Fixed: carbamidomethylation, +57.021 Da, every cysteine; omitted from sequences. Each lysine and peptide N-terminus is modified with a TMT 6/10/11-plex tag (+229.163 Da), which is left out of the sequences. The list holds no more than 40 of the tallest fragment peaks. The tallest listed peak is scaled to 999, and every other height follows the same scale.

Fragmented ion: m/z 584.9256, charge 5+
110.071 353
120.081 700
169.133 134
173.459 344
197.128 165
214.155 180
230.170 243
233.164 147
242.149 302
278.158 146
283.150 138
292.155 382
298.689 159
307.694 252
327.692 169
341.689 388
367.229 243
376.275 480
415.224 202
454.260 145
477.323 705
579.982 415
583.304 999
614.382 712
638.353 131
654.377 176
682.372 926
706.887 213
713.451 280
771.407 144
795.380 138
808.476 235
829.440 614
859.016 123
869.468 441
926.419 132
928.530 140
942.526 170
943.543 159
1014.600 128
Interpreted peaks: 376.275 y1; 477.323 y2; 614.382 y3; 307.694 y3(2+); 713.451 y4; 1014.600 y7; 638.353 y9(2+); 706.887 y10(2+); 771.407 y11(2+); 869.468 y13(2+); 579.982 y13(3+); 367.229 b1; 454.260 b2; 583.304 b3; 292.155 b3(2+); 682.372 b4; 341.689 b4(2+); 829.440 b5; 415.224 b5(2+); 942.526 b6; 298.689 y3-H2O(2+); 283.150 b3-H2O(2+); 654.377 a4; 169.133 internal PV-CO; 197.128 internal PV; 214.155 internal LQ-CO; 242.149 internal LQ; 110.071 imm. H; 120.081 imm. F; 230.170 intact tag
Interpretation: HSEVFLQLPVEHNFAMVVHTK
Reliability: 99%
PTMs: only the fixed ones; Calculated mass: 2919.5835 Da; Precursor mass error: +2.8 ppm; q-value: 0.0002; From protein: Nuclear pore membrane glycoprotein 210-like (NUP210L, Q5VU65); Organism: Homo sapiens; Precursor neutral mass: 2919.592 Da; Order not shown by the fragments: Q7-L8, P9-V10, N13-F14, A15-V17

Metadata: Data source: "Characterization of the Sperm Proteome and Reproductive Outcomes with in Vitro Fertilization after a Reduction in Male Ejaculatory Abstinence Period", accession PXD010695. The sample material stems from Homo sapiens. Conditions of this sample: material: sperm from semen; clinical group: normal. enzyme=trypsin. Acquisition: HCD on Orbitrap Fusion.